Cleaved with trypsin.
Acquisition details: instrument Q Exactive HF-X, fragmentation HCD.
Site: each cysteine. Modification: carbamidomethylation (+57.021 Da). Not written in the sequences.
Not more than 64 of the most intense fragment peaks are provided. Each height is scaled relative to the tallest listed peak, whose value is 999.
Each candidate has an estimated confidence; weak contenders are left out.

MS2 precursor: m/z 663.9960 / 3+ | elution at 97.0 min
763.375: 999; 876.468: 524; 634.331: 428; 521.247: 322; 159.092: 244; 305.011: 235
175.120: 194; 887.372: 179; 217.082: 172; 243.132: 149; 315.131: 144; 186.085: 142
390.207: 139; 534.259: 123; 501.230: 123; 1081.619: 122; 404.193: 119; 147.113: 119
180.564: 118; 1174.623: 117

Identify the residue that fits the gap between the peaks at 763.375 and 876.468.
Measured gap 113.093 versus residue mass 113.084: a match to leucine or isoleucine (L/I).

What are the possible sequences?
DTVNEAWANLLELMNTR
Assignment confidence: very high, 99%

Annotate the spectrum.
175.120 → y1 +R
390.207 → y3 +NT
521.247 → y4 +M
634.331 → y5 +L
763.375 → y6 +E
876.468 → y7 +L
1174.623 → y10 +ANL
217.082 → b2 +DT
887.372 → b8
186.085 → internal AN
243.132 → internal LE
315.131 → internal NEA
159.092 → imm(W)